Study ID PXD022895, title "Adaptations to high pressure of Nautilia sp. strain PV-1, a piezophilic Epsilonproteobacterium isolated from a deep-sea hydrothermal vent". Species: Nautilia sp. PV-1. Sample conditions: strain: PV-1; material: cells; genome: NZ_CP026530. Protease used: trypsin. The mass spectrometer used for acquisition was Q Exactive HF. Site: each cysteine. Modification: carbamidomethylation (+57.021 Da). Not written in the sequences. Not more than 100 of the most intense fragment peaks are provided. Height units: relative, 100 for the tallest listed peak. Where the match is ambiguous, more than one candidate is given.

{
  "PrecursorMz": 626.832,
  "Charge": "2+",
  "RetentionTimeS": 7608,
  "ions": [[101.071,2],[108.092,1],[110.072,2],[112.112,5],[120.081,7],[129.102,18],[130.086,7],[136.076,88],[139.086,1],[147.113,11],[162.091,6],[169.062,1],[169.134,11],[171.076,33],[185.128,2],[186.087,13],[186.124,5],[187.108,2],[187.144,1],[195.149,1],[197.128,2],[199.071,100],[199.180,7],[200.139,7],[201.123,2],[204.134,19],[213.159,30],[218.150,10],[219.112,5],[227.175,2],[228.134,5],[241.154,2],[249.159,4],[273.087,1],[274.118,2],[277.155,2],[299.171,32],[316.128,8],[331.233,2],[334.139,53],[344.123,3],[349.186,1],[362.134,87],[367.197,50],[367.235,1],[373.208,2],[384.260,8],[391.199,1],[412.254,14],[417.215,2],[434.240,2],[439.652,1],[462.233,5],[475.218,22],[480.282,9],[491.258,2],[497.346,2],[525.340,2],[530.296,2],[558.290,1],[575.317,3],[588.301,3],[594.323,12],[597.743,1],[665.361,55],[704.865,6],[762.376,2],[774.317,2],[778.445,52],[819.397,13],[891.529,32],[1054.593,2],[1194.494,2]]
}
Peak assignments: 129.102 [y1-H2O], 130.086 [y1-NH3], 136.076 [imm Y], 147.113 [y1], 171.076 [a2], 185.128 [int(IA)], 186.087 [int(AN)], 186.124 [y2-H2O], 187.108 [y2-NH3], 199.071 [b2], 199.180 [int(LI-CO)], 200.139 [int(NI-CO)], 204.134 [y2], 227.175 [int(LI)], 228.134 [int(NI)], 249.159 [int(YL-CO)], 277.155 [int(YL)], 299.171 [int(IAN)], 334.139 [a3], 344.123 [b3-H2O], 349.186 [y3-H2O], 362.134 [b3], 367.197 [y3], 391.199 [int(NIY)], 412.254 [int(LIAN)], 462.233 [int(ANIY)], 475.218 [b4], 480.282 [y4], 588.301 [b5], 594.323 [y5], 665.361 [y6], 778.445 [y7], 891.529 [y8], 1054.593 [y9]
Putative IDs:
1. (+26)-DGYLIANIYGK	85%
Mods: an acetaldehyde adduct on the N-terminus
Calculated mass: 1251.6499 Da
Intensity explained: 83%
Bonds covered: 9 of 10
Protein match: Large ribosomal subunit protein bL25 (rplY, B9LA47)
Location: 21-31
Neutral mass: 1251.649 Da